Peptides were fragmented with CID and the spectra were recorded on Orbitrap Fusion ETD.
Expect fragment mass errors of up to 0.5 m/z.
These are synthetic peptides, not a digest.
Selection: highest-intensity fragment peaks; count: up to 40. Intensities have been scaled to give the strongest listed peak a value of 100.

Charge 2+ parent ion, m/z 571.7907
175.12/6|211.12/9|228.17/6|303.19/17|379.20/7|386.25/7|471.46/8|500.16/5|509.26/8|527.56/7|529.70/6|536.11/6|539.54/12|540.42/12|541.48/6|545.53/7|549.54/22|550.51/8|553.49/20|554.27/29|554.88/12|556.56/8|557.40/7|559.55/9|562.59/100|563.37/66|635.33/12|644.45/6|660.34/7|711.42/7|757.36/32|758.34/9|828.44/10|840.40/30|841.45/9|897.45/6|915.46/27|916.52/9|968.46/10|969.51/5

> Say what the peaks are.
175.12 is y1, 211.12 is b2-NH3, 303.19 is y3, 379.20 is y7^2, 386.25 is b4, 562.59 is parent-H2O^2, 660.34 is y6, 711.42 is b7, 757.36 is y7, 758.34 is y7 iso1, 828.44 is y8, 840.40 is b8, 841.45 is b8 iso1, 915.46 is y9, 916.52 is y9 iso1, 968.46 is b10, 969.51 is b10 iso1

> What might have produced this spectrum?
ARSAPPMEGAR, probability 99%

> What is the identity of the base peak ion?
m/z 562.59 is labelled parent-H2O^2, which refers to the whole peptide after loss of water.

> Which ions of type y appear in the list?
y1, y3, y6, y7, y8 and y9.

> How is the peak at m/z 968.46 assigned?
Ion b10 is the peak at m/z 968.46: the first 10 residues (ARSAPPMEGA), charge 1+.

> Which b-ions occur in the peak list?
b4, b7, b8 and b10.